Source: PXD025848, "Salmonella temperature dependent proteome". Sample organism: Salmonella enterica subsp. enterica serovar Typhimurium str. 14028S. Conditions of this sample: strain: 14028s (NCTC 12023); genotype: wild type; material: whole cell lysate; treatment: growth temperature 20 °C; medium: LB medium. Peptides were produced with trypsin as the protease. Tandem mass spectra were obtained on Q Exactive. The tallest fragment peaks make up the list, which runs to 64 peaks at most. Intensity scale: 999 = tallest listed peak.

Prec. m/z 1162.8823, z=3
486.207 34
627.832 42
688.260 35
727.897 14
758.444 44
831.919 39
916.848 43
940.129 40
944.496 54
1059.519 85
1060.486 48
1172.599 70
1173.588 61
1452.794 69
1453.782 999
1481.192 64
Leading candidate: SDPDLC(cam)MQLDAWDAETSVPAILNGEHSVLFR - 30%; SDPDLC(cam)MQLDAWDAETSVPALLNGEHSVLFR - 30%
Precursor neutral mass: 3485.625 Da
Identified fragments, taking the likeliest candidate: 758.444 -> y6, 944.496 -> y8, 1452.794 -> y13, 688.260 -> b6